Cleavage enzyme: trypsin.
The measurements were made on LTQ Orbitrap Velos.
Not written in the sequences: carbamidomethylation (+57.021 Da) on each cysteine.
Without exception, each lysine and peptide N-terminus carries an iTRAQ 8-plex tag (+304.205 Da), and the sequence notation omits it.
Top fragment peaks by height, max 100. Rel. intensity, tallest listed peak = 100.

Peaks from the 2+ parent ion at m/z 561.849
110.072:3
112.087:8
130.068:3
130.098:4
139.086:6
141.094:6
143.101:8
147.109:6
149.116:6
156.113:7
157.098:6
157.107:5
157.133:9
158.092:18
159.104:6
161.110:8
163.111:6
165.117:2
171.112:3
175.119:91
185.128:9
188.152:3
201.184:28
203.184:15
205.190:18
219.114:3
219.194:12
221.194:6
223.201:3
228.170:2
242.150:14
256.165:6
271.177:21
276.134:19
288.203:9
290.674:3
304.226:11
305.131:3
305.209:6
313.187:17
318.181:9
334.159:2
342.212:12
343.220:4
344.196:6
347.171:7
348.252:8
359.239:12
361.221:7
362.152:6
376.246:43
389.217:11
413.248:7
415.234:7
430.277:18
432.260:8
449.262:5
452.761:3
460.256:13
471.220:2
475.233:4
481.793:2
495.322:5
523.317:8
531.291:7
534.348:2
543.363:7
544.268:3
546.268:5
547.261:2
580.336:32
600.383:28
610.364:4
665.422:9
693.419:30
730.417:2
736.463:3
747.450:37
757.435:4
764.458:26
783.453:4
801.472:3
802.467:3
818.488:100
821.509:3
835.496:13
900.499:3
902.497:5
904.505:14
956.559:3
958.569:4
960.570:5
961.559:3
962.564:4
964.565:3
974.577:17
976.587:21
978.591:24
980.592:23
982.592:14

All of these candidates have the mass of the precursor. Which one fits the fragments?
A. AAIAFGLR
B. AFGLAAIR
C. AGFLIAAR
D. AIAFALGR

B fits best.

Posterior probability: 99%
Peak assignments: y1 +R = 175.119, y2 +I = 288.203, y3 +A = 359.239, y4 +A = 430.277, y5 +L = 543.363, y6 +G = 600.383, y7 +F = 747.450, b1 +A = 376.246, b2 +F = 523.317, b3 +G = 580.336, b4 +L = 693.419, b5 +A = 764.458, b6 +A = 835.496, y1-H2O = 157.107, y1-NH3 = 158.092, y2-NH3 = 271.177, y3-NH3 = 342.212, y4-NH3 = 413.248, y7-NH3 = 730.417, a1 = 348.252, a2 = 495.322, a5 = 736.463, internal GLA = 242.150, internal LAA = 256.165, internal GLAA = 313.187, internal FGL = 318.181, internal FGLA = 389.217, immonium R-NH3 = 112.087